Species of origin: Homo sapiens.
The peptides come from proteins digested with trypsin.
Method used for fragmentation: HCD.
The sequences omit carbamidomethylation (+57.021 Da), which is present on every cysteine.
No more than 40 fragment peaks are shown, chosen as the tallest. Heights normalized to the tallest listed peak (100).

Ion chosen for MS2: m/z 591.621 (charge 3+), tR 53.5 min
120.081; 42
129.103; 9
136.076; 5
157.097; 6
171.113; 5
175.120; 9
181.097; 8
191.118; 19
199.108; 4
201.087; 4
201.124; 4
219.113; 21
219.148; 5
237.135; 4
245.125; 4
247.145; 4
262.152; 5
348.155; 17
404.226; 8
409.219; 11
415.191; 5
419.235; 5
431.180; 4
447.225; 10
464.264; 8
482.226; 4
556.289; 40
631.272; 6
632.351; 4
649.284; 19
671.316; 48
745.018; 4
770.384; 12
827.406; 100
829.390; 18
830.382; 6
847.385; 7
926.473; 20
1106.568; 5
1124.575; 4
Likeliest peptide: FAQ(+0.98)VSDPTVGVDFFSR 0.99
PTMs: deamidation on Q3
Calculated monoisotopic mass: 1771.8417 Da
Matched intensity: 85%
Cleavages seen: 12 of 15
Precursor neutral mass: 1771.841 Da
Order not fixed by the main ion series: F1-A2, S5-D6, P7-T8
Assignments:
120.081; 42 = immonium F
129.103; 9 = internal VG-CO
136.076; 5 = none
157.097; 6 = internal VG
171.113; 5 = internal PT-CO
175.120; 9 = y1
181.097; 8 = internal PT-H2O
191.118; 19 = a2
199.108; 4 = internal PT
201.087; 4 = internal AQ(+0.98)
201.124; 4 = internal TV
219.113; 21 = b2
219.148; 5 = none
237.135; 4 = none
245.125; 4 = y2-NH3
247.145; 4 = none
262.152; 5 = y2
348.155; 17 = b3
404.226; 8 = none
409.219; 11 = y3
415.191; 5 = none
419.235; 5 = none
431.180; 4 = internal Q(+0.98)VSD
447.225; 10 = b4
464.264; 8 = none
482.226; 4 = none
556.289; 40 = y4
631.272; 6 = b6-H2O
632.351; 4 = none
649.284; 19 = b6
671.316; 48 = y5
745.018; 4 = none
770.384; 12 = y6
827.406; 100 = y7
829.390; 18 = none
830.382; 6 = none
847.385; 7 = b8
926.473; 20 = y8
1106.568; 5 = y10-H2O
1124.575; 4 = y10